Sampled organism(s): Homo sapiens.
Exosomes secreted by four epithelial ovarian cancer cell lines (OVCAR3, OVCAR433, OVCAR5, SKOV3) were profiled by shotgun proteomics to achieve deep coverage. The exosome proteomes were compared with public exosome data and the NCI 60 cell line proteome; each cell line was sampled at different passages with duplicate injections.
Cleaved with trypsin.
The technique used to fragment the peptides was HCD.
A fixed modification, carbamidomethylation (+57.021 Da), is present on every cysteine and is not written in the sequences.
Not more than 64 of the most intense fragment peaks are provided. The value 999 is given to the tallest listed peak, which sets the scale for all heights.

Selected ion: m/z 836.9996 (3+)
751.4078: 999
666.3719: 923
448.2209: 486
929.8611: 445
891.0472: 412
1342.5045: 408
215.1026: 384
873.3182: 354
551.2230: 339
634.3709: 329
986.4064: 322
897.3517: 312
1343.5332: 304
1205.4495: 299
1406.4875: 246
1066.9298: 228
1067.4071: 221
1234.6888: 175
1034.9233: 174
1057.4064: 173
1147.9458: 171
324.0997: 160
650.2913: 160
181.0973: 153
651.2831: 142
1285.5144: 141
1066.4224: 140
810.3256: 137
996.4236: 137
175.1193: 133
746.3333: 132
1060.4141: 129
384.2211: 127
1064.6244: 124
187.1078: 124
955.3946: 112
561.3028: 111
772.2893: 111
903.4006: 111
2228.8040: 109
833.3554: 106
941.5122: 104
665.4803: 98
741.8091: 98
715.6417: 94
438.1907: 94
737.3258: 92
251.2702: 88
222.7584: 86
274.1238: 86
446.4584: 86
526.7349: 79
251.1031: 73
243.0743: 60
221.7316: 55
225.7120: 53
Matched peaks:
* 175.1193 = y1+
* 187.1078 = a2+
* 215.1026 = b2+
* 551.2230 = y4+
* 650.2913 = y5+
* 651.2831 = b5+
* 772.2893 = y12++
* 810.3256 = y6+
* 833.3554 = y7-CH4SO+
* 873.3182 = y14++
* 897.3517 = y7+
* 929.8611 = y15++
* 986.4064 = y16++
* 996.4236 = y8-CH4SO+
* 1057.4064 = y17-H2O++
* 1060.4141 = y8+
* 1066.4224 = y17++
* 1066.9298 = y17++ M+1
* 1147.9458 = y18++
* 1205.4495 = y19++
* 1406.4875 = y11+
Top candidate: VDYCLLSDHGCEYSCVNM[+15.9949]DR
Est. probability: 0.99
Formula: C101H153N29O38S4
Theoretical neutral mass: 2507.9814 Da
Precursor mass error: -1.8 ppm
Share of listed intensity explained: 40%
Protein: Matrilin-2 (MATN2, O00339)
Species: Homo sapiens
Precursor neutral mass: 2507.977 Da
Residues whose order the peaks leave open: S7-D8, G10-E12, N17-D19